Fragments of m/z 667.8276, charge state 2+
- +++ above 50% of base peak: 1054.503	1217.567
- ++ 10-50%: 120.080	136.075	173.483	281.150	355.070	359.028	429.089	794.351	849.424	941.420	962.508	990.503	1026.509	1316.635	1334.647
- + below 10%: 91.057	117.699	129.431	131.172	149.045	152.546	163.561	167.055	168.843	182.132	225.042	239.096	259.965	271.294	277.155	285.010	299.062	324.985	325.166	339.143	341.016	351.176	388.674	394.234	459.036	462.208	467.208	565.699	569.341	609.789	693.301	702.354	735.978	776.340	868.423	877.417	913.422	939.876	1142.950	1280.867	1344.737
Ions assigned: 281.15 [y2]; 394.23 [y3]; 467.21 [b3]; 693.30 [b5]; 794.35 [b6]; 941.42 [b7]; 1054.50 [b8]; 1217.57 [b9]; 776.34 [b6-H2O]; 388.67 [b6-H2O^2]; 877.42 [b7-CH4SO]; 462.21 [b7-H2O^2]; 990.50 [b8-CH4SO]; 913.42 [a7]; 1026.51 [a8]; 1334.65 [parent]; 277.16 [int. LY]; 120.08 [Imm-F]; 136.08 [Imm-Y]
Best match: RM(ox)YPETFLYV
Match probability: 99%
Mods: oxidation on M2 | Calculated monoisotopic mass: 1333.6377 Da | Error: +2.2 ppm | Precursor neutral mass: 1333.641 Da | Order not fixed by the main ion series: R1-Y3, P4-E5

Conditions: Organism of origin: Homo sapiens. Sample details: run type: fraction series; strain: SK-N-MC expressing HLA-A*02:01; material: cells; health: Ewing sarcoma; treatment: untreated; extract: HLA class I peptides (bb7.2 immunoprecipitation); fraction: 4. Protease treatment was omitted before the peptides were measured. MS/MS acquired on Orbitrap Fusion.